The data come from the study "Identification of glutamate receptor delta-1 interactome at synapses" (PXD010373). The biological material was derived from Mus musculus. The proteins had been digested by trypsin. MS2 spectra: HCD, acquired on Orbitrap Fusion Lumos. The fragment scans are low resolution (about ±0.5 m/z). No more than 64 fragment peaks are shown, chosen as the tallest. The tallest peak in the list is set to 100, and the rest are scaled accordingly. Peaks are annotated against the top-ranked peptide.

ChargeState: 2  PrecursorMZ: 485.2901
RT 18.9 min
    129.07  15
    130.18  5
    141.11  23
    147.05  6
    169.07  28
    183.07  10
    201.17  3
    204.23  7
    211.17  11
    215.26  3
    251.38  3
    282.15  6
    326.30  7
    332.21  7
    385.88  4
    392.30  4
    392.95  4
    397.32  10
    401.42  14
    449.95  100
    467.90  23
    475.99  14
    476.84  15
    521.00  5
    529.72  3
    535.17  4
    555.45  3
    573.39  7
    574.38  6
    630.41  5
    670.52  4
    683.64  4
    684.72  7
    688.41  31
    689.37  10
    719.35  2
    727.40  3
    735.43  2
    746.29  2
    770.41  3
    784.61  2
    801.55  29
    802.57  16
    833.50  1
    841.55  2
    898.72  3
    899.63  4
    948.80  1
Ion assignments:
m/z 147.05: y1
m/z 204.23: y2
m/z 332.21: y3
m/z 573.39: y5
m/z 688.41: y6
m/z 801.55: y7
m/z 401.42: y7^2
m/z 449.95: y8^2
m/z 169.07: b2
m/z 282.15: b3
m/z 397.32: b4
m/z 129.07: y1-H2O
m/z 141.11: a2
m/z 689.37: y6 13C
m/z 802.57: y7 13C
Assignment: APLDIQKGK
Probability: 99%
Modifications: none
Chemical formula: C43H76N12O13
Calculated mass: 968.5655 Da
Precursor mass error: +0.2 ppm
Matched intensity: 64%
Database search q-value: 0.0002
Source protein: Oxysterol-binding protein-related protein 6 (Osbpl6, Q8BXR9)
Organism: Mus musculus
Neutral mass: 968.566 Da
Residues whose order the peaks leave open: I5-Q6